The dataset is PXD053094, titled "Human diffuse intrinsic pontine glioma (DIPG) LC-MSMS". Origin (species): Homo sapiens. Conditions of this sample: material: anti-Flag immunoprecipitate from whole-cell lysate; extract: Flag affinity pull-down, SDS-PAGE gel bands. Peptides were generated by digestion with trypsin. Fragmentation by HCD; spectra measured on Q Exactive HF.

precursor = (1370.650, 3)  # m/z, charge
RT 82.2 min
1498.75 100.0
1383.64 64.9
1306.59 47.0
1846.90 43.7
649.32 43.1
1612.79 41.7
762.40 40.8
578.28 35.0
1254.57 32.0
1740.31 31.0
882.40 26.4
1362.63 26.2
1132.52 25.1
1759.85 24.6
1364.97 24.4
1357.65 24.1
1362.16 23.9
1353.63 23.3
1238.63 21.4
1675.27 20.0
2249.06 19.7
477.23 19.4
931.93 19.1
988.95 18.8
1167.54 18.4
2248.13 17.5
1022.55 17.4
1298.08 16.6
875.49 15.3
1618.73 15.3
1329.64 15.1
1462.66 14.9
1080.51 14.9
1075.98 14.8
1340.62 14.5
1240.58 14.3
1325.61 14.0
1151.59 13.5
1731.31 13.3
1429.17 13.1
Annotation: 1498.75 -> y14, 1306.59 -> b24²⁺, 1846.90 -> y17, 649.32 -> y7, 1612.79 -> y15, 762.40 -> y8, 578.28 -> y6, 1254.57 -> b12, 882.40 -> b17²⁺, 1132.52 -> b21²⁺, 1759.85 -> y16, 1364.97 -> precursor-NH3³⁺, 1238.63 -> y12, 477.23 -> y5, 931.93 -> b18²⁺, 988.95 -> b19²⁺, 1022.55 -> y10, 1298.08 -> b24-NH3²⁺, 875.49 -> y9, 1462.66 -> b14, 1075.98 -> b20²⁺, 1325.61 -> b13, 1151.59 -> y11, 1731.31 -> b31²⁺
Ranked matches:
1. SNNTSKPSHSVDAHTAEVNC[Propionamide]LSFNPYSEFILATGSADK	very likely, 90%
Modifications: propionamide on C20
Chemical formula: C176H269N49O63S
Monoisotopic mass: 4108.9073 Da
Neutral mass: 4108.928 Da
Order not fixed by the main ion series: S1-D12, T15-E17, P25-Y26, G34-K38